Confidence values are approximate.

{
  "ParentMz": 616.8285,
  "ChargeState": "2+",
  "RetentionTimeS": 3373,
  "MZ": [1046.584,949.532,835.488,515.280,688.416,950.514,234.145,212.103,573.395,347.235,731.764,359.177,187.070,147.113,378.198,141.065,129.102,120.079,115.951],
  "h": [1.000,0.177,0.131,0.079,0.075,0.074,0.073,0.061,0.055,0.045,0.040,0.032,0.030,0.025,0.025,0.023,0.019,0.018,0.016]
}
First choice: ADPNFDLLISK, very strong, 99%
Modifications: none; Calculated mass: 1231.6449 Da; Precursor error: -2.0 ppm; Protein match: E3 ubiquitin-protein ligase RING1 (Sce, Q9VB08); Position in protein: 97-107; Organism: Drosophila melanogaster; Order not fixed by the main ion series: A1-D2
Interpreted peaks: 120.079 immonium F | 129.102 y1-H2O | 147.113 y1 | 187.070 b2 | 212.103 internal PN | 234.145 y2 | 515.280 y9-NH3^2 | 573.395 y5 | 688.416 y6 | 835.488 y7 | 949.532 y8 | 1046.584 y9

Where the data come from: The sample derives from Drosophila melanogaster. Sample conditions: strain: S2 cells; material: nuclear extract; extract: immunoprecipitation eluate. Protein cleavage by trypsin. Recorded on Orbitrap Fusion Lumos.